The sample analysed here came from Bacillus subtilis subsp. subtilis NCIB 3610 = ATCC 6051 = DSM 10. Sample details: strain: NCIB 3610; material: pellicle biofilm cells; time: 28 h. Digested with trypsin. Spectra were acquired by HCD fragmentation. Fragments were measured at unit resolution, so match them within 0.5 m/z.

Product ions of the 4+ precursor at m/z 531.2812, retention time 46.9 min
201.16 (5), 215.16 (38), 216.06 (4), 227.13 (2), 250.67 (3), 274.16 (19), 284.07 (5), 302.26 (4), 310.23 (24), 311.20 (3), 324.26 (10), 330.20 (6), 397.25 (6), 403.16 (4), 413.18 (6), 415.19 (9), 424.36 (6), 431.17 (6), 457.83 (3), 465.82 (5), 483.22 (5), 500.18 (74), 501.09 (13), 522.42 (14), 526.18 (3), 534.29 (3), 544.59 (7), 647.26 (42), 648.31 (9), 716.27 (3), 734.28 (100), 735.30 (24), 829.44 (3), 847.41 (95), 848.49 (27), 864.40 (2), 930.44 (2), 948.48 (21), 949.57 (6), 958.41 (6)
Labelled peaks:
m/z 274.16: y5++
m/z 201.16: b2+
Peptide matches:
1) EADHKPEPIAIVGMSGVFPK [0.90]
Monoisotopic mass: 2121.0929 Da | Bond coverage: 2 of 19 | Protein match: Polyketide synthase PksN (pksN, O31782) | Protein positions: 4071-4090 | Taxon: Bacillus subtilis | Neutral mass: 2121.096 Da | Residues the ladder does not order: E1-A2, D3-S15, G16-K20